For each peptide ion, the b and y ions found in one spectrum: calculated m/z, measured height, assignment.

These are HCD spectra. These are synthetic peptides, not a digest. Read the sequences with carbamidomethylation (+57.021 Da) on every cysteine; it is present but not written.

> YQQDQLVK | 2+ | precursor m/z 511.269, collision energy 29
147.113  28.0 y1
246.181  18.0 y2
292.129  45.0 b2
359.265  8.0 y3
420.188  5.0 b3
429.738  7.0 y7(2+)
487.324  10.0 y4
535.215  1.0 b4
602.351  26.0 y5
663.273  4.0 b5
730.409  100.0 y6
776.357  4.0 b6
858.468  16.0 y7
875.426  3.0 b7

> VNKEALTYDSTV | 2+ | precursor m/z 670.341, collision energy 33
118.086  25.0 y1
214.119  24.0 b2
219.134  100.0 y2
306.166  12.0 y3
342.214  15.0 b3
378.716  4.0 b7(2+)
471.256  28.0 b4
517.761  10.0 b9(2+)
542.293  44.0 b5
561.277  5.0 b10(2+)
655.377  56.0 b6
685.304  7.0 y6
756.425  38.0 b7
919.488  17.0 b8
1034.515  27.0 b9
1121.547  8.0 b10
1126.563  8.0 y10
1222.595  5.0 b11
1240.606  6.0 y11

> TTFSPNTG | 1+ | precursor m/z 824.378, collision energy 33
177.087  2.0 y2
203.103  14.0 b2
291.130  11.0 y3
350.171  3.0 b3
388.183  100.0 y4
437.203  7.0 b4
475.215  21.0 y5
622.283  1.0 y6
648.299  1.0 b6
749.346  1.0 b7

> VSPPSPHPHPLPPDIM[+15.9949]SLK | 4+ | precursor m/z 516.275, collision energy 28
147.113  4.0 y1
187.108  26.0 b2
347.229  1.0 y3
361.691  11.0 y6(2+)
410.218  7.0 y7(2+)
458.744  100.0 y8(2+)
468.738  3.0 b9(2+)
494.264  5.0 y4
517.264  17.0 b10(2+)
563.812  3.0 y10(2+)
565.298  2.0 b6
573.806  7.0 b11(2+)
593.647  4.0 y16(3+)
607.348  6.0 y5
625.998  31.0 y17(3+)
680.868  3.0 y12(2+)
722.375  8.0 y6
797.924  3.0 y14(2+)
819.428  23.0 y7
841.440  2.0 y15(2+)
889.967  15.0 y16(2+)
916.481  36.0 y8
1126.618  4.0 y10

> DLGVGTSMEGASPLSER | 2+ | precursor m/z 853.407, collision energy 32
175.119  8.0 y1
229.118  29.0 b2
286.140  70.0 b3
304.162  4.0 y2
385.208  8.0 b4
391.194  10.0 y3
442.230  3.0 b5
504.278  2.0 y4
543.277  3.0 b6
601.330  34.0 y5
630.309  2.0 b7
688.362  34.0 y6
710.840  1.0 y14(2+)
759.400  13.0 y7
816.421  71.0 y8
945.464  55.0 y9
1076.504  37.0 y10
1163.536  55.0 y11
1264.584  24.0 y12
1321.605  100.0 y13
1477.695  7.0 y15

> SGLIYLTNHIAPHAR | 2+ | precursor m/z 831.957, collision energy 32
175.119  23.0 y1
246.156  7.0 y2
258.145  100.0 b3
371.229  40.0 b4
401.228  8.0 y7(2+)
480.268  76.0 y4
508.773  14.0 y9(2+)
534.292  27.0 b5
551.305  77.0 y5
565.315  22.0 y10(2+)
646.847  47.0 y11(2+)
647.376  16.0 b6
664.389  38.0 y6
703.389  26.0 y12(2+)
759.931  7.0 y13(2+)
801.448  35.0 y7
915.491  48.0 y8
999.526  32.0 b9
1016.538  85.0 y9
1112.610  25.0 b10
1129.623  65.0 y10
1183.647  23.0 b11
1292.686  74.0 y11
1405.770  9.0 y12

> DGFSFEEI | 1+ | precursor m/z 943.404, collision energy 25
132.102  21.8 y1
261.145  32.1 y2
320.124  66.7 b3
390.187  32.1 y3
407.156  51.3 b4
537.255  47.4 y4
554.225  35.9 b5
624.288  20.5 y5
683.267  100.0 b6
812.310  93.6 b7

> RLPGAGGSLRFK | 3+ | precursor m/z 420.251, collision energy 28
147.113  6.0 y1
184.126  1.0 b3(2+)
212.637  2.0 b4(2+)
248.156  10.0 b5(2+)
270.192  17.0 b2
276.666  13.0 b6(2+)
282.187  4.0 y4(2+)
294.181  3.0 y2
305.177  3.0 b7(2+)
325.703  14.0 y5(2+)
348.693  1.0 b8(2+)
354.214  23.0 y6(2+)
382.724  47.0 y7(2+)
418.243  11.0 y8(2+)
424.267  100.0 b4
450.282  12.0 y3
483.286  13.0 b10(2+)
495.304  39.0 b5
552.325  16.0 b6
556.820  7.0 b11(2+)
563.366  18.0 y4
609.347  12.0 b7
650.398  19.0 y5
696.379  4.0 b8
707.420  20.0 y6
764.441  33.0 y7
835.478  3.0 y8
892.500  4.0 y9

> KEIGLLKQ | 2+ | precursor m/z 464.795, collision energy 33
147.076  100.0 y1
258.145  21.4 b2
275.171  62.5 y2
371.229  25.0 b3
388.255  19.6 y3
428.250  10.7 b4
501.340  3.6 y4
541.334  33.9 b5
558.361  28.6 y5
654.419  51.8 b6
671.445  39.3 y6
782.513  26.8 b7
800.488  30.4 y7

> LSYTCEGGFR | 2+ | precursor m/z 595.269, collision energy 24
175.119  22.0 y1
201.123  51.0 b2
363.155  6.0 y6(2+)
364.187  4.0 b3
379.209  3.0 y3
413.679  10.0 y7(2+)
436.230  29.0 y4
465.234  13.0 b4
495.211  99.0 y8(2+)
538.727  16.0 y9(2+)
565.273  24.0 y5
725.304  75.0 y6
826.351  100.0 y7
989.415  82.0 y8
1076.447  50.0 y9

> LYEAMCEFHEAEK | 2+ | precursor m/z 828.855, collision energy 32
147.113  70.0 y1
277.155  100.0 b2
347.193  40.0 y3
406.197  65.0 b3
476.235  16.0 y4
477.234  18.0 b4
613.294  65.0 y5
626.260  23.0 y10(2+)
690.782  35.0 y11(2+)
760.362  46.0 y6
772.313  16.0 y12(2+)
889.405  21.0 y7
1049.436  93.0 y8
1180.476  72.0 y9
1181.475  19.0 b9
1251.513  80.0 y10
1380.556  82.0 y11
1381.555  22.0 b11